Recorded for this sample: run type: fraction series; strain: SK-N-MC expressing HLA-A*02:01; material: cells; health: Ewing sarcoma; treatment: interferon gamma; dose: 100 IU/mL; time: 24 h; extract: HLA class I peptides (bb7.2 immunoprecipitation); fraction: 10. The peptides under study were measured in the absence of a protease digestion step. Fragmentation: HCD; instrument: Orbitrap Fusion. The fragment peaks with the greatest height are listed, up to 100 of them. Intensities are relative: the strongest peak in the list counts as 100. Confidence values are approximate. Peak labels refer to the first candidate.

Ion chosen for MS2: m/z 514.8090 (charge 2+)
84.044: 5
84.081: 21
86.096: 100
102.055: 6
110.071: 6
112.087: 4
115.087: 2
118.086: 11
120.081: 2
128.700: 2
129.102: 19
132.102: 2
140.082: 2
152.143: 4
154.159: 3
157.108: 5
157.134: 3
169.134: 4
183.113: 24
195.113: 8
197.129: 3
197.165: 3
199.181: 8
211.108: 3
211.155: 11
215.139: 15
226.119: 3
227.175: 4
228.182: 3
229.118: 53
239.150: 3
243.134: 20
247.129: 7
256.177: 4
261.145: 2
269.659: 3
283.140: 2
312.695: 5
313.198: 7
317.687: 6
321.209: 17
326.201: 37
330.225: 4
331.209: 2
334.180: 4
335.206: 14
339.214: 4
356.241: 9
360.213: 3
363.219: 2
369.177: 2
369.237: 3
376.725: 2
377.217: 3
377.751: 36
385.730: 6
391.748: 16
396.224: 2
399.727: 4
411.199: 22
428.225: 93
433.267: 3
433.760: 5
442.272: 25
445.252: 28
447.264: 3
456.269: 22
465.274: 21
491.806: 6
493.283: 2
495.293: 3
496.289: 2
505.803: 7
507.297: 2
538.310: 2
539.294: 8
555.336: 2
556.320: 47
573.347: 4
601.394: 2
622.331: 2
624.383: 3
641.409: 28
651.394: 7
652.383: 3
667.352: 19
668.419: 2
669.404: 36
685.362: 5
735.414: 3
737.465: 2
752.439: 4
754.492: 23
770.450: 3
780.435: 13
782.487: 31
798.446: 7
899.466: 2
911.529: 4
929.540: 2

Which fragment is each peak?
{"y1 +V": 118.086, "y2 +E": 247.129, "y3 +L": 360.213, "y5 +KL": 601.394, "b2 +RV": 256.177, "b3 +G": 313.198, "b4 +D": 428.225, "b5 +K": 556.320, "b6 +L": 669.404, "b6^2+": 335.206, "b7 +L": 782.487, "b7^2+": 391.748, "b8 +E": 911.529, "b8^2+": 456.269, "y2-H2O": 229.118, "b2-NH3": 239.150, "b4-NH3": 411.199, "b5-H2O": 538.310, "b5-NH3": 539.294, "b5-H2O^2+": 269.659, "b6-H2O": 651.394, "b6-NH3": 652.383, "b6-H2O^2+": 326.201, "b8-H2O^2+": 447.264, "a2": 228.182, "a6": 641.409, "a7": 754.492, "precursor-H2O^2+": 505.803, "int. LL-CO": 199.181, "int. LE-CO": 215.139, "int. LL": 227.175, "int. LE": 243.134, "imm(E-H2O)": 84.044, "imm(K-NH3)": 84.081, "imm(L/I)": 86.096, "imm(E)": 102.055, "imm(R-NH3)": 112.087}

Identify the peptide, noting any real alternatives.
RVGDKLLEV (secure, 99%)